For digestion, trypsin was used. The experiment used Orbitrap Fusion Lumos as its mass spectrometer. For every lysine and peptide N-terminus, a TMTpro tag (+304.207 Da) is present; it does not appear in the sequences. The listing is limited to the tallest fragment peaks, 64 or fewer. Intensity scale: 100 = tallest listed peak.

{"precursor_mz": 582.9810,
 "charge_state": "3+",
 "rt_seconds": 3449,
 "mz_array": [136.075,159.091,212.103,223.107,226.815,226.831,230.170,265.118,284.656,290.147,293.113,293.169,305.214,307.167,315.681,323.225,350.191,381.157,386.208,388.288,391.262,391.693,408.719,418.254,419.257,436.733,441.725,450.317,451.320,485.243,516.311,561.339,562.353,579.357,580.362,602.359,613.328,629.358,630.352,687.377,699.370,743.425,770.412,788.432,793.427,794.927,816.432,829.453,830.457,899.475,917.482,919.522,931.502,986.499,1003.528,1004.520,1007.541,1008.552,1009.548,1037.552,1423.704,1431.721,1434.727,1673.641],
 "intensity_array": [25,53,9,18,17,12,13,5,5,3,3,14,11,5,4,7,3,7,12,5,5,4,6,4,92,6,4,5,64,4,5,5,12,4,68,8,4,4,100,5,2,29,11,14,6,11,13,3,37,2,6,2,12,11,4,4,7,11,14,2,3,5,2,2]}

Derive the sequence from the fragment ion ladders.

For precursor m/z 582.9810 and charge 3+: neutral mass 1745.921 Da.

y ions: C-terminus first, starting mass water plus a proton (19.018):
y1 451.320: +432.302 = K(+304.21)
y2 580.362: +129.042 = E
y3 743.425: +163.063 = Y
y4 830.457: +87.032 = S
y5 931.502: +101.045 = T
Remainder from the last y ion to MH+: 815.43 = an unassigned stretch

Reading from the N-terminal end, the b series starts at a proton (1.007):
b1 419.257: +418.250 = N with the terminal +304.21
b2 516.311: +97.054 = P
b3 630.352: +114.041 = N
b4 816.432: +186.080 = W
b5 917.482: +101.050 = T
b6 1004.520: +87.038 = S
Last b -> MH+ - H2O (whole peptide): 724.40 = an unassigned stretch

It matches NPNWTSYEK, which is 1745.923 Da by calculation.

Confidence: 0.99
Identified fragments:
451.320	y1 +K
580.362	y2 +E
743.425	y3 +Y
830.457	y4 +S
931.502	y5 +T
419.257	b1 +N
516.311	b2 +P
630.352	b3 +N
816.432	b4 +W
917.482	b5 +T
1004.520	b6 +S
562.353	y2-18
613.328	b3-17
899.475	b5-18
986.499	b6-18
391.262	a1
602.359	a3
788.432	a4
212.103	int. PN
265.118	int. YE-28
293.113	int. YE
136.075	imm(Y)
159.091	imm(W)
305.214	cleaved tag